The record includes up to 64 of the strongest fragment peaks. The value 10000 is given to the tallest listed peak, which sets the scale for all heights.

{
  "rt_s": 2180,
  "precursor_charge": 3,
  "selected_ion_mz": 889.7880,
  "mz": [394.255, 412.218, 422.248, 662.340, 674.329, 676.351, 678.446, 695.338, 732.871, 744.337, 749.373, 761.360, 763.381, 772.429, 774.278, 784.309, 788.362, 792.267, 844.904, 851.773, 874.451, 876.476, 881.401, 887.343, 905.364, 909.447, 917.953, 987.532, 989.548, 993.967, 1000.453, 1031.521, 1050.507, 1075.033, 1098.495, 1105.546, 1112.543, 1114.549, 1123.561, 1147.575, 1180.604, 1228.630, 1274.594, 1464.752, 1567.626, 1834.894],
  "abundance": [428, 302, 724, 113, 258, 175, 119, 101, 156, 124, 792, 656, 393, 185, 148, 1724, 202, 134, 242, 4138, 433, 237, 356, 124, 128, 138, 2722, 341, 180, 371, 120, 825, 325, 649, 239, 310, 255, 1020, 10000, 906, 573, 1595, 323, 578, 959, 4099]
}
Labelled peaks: internal-PSGGL at 412.218, y13^2 at 732.871, y25^3 at 851.773, y17-NH3^2 at 909.447, y17^2 at 917.953, b12 at 987.532, y20^2 at 1031.521, y21^2 at 1075.033, y22-H2O^2 at 1114.549, y22^2 at 1123.561, y24^2 at 1228.630, y13 at 1464.752, y17 at 1834.894
ID: GGPPLPSGGLPGTDNSDQARDFSLALK (confidence 90%)
PTMs: none | Formula: C115H183N33O40 | Precursor mass error: +4.6 ppm | Matched intensity: 68% | Backbone bonds with an ion: 8 of 26 | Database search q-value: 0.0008 | Cleavage: one end was not made by the enzyme

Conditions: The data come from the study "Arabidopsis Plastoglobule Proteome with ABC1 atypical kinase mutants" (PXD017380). Organism: Arabidopsis thaliana. Experimental condition: strain: Col-0; time: 2.5 weeks growth; medium: soil, 16 hour photoperiod. Enzyme: trypsin. For these measurements the instrument was Q Exactive.